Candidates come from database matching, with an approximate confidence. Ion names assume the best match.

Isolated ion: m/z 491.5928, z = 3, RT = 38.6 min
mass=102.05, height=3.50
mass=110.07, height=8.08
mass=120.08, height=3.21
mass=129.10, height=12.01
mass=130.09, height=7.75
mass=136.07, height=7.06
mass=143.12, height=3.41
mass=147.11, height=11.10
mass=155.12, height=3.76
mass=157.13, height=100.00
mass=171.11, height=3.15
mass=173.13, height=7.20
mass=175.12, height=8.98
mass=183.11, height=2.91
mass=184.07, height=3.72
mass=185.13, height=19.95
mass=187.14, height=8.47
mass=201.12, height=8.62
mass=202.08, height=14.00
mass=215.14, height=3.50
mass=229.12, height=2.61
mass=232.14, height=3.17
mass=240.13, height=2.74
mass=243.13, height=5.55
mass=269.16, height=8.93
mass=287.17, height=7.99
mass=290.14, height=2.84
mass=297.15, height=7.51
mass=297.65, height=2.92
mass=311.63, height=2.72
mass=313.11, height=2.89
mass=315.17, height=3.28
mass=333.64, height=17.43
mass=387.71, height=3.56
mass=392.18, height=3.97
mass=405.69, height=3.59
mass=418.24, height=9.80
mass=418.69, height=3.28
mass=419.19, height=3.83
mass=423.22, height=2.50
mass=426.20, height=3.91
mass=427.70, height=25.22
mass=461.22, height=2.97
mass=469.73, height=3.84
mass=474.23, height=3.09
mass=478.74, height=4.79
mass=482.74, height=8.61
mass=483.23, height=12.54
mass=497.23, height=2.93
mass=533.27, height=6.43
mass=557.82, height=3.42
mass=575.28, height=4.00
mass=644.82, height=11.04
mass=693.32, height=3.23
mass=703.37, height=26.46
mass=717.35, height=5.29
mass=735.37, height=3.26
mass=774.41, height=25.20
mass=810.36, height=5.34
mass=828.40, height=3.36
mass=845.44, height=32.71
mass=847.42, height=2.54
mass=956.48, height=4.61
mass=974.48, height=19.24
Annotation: 147.11 y1; 418.24 y3; 533.27 y4; 703.37 y6; 774.41 y7; 387.71 y7++; 845.44 y8; 423.22 y8++; 974.48 y9; 644.82 y13++; 185.13 b2; 129.10 y1-H2O; 130.09 y1-NH3; 315.17 y5-NH3++; 956.48 y9-H2O; 478.74 y9-H2O++; 157.13 a2; 143.12 int(LG-CO); 171.11 int(LG); 173.13 int(SL-CO); 183.11 int(SL-H2O); 184.07 int(GGS-H2O); 201.12 int(SL); 202.08 int(GGS); 215.14 int(LE-CO); 229.12 int(ID); 243.13 int(LE); 102.05 imm(E)
Putative peptide: ALGGSLEAAGIDRDK (confident, 99%)
Chemical formula: C61H105N19O23; Calculated mass: 1471.7631 Da; Precursor error: -4.4 ppm; Intensity explained: 63%; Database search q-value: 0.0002; Order not shown by the fragments: A1-L2, G3-L6, G10-I11, R13-D14

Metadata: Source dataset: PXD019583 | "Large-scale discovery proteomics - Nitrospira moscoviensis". The sample derives from Nitrospira moscoviensis. Sample conditions: run type: fraction series; strain: M-1; genome: NZ_CP011801.1; material: cells; medium: NOB mineral salts medium with nitrite; setting: membrane bioreactor, steady state; extract: soluble protein fraction, high pH reversed-phase fractionated; fraction: high pH fraction 3. Protein cleavage by trypsin. Tandem mass spectra were obtained on Q Exactive.